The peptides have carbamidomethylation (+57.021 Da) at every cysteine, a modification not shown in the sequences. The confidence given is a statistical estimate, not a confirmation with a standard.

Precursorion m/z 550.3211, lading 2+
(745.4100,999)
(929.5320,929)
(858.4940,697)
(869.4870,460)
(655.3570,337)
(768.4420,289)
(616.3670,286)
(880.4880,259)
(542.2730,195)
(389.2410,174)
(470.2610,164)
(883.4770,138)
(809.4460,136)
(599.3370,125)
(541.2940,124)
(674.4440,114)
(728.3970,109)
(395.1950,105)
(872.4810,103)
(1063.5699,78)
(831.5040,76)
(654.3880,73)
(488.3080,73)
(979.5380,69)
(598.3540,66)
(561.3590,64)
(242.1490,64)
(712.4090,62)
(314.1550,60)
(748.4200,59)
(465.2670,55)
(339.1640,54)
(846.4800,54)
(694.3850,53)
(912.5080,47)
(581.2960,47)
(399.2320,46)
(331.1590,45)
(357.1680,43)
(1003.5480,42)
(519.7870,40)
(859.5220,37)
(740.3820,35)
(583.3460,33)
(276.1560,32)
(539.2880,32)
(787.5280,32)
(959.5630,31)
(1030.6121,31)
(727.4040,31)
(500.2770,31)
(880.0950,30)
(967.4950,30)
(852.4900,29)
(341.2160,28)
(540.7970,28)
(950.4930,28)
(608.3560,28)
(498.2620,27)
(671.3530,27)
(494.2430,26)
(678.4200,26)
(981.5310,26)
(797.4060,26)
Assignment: AVAIEQVLEK
Probability: 99%
Mods: none
Monoisotopic mass: 1098.6285 Da
Matched intensity: 49%
Cleavages seen: 7 of 9
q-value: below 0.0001
Taxon: Flavobacterium johnsoniae
Order taken from the database: A1-V2, E9-K10
Assigned peaks: 242.15 -> b3, 276.16 -> y2, 341.22 -> int QVL, 389.24 -> y3, 465.27 -> y8^2+, 470.26 -> int IEQV, 488.31 -> y4, 598.35 -> y5-H2O, 599.34 -> y5-NH3, 616.37 -> y5, 727.40 -> y6-H2O, 745.41 -> y6, 858.49 -> y7, 912.51 -> y8-NH3, 929.53 -> y8

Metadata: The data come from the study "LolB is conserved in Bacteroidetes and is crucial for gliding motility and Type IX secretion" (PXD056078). The sample material stems from Flavobacterium johnsoniae. Digest: trypsin. Mass spectrometer: timsTOF Pro.